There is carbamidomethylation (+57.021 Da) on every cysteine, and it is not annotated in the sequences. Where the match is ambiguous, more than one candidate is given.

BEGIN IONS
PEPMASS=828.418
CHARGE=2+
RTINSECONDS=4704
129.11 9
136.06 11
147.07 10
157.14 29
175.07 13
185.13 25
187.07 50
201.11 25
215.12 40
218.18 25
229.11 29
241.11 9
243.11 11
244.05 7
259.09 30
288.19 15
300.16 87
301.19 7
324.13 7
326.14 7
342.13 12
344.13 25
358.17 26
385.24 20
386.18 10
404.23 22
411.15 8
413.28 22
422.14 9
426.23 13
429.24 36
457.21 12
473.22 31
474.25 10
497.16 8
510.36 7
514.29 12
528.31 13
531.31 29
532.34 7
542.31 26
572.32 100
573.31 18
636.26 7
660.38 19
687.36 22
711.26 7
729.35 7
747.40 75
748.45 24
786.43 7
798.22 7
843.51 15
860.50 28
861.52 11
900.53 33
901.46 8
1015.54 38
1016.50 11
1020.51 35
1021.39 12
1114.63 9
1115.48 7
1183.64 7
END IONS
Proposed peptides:
1. AIDLEVDGGVDPAWAK [very strong, 99%]
Modifications: none | Chemical formula: C74H114N18O25 | Intensity explained: 45% | Protein: Ribulose-phosphate 3-epimerase (rpe, A0A147HTB2) | Location: 170-185 | Observed mass: 1654.821 Da | Stretches of unproven order: A1-I2, P12-A13
Assigned peaks: 129.11 (y1-H2O) | 147.07 (y1) | 157.14 (a2) | 185.13 (b2) | 201.11 (y2-NH3) | 218.18 (y2) | 300.16 (b3) | 385.24 (a4) | 404.23 (y3) | 413.28 (b4) | 457.21 (y4-H2O) | 514.29 (a5) | 542.31 (b5) | 572.32 (y5) | 573.31 (y5 M+1) | 687.36 (y6) | 786.43 (y7) | 843.51 (y8) | 900.53 (y9) | 901.46 (y9 M+1) | 1015.54 (y10) | 1016.50 (y10 M+1) | 1114.63 (y11) | 1115.48 (y11 M+1)

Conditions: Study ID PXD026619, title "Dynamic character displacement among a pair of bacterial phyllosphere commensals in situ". Species in the dataset: Rhizobium sp. Leaf68 and Sphingomonas sp. Leaf257. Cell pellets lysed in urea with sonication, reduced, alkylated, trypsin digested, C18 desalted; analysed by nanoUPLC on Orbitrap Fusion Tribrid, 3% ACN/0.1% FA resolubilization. The proteins underwent trypsin digestion. Acquired on Orbitrap Fusion with HCD. Fragments were measured at unit resolution, so match them within 0.5 m/z.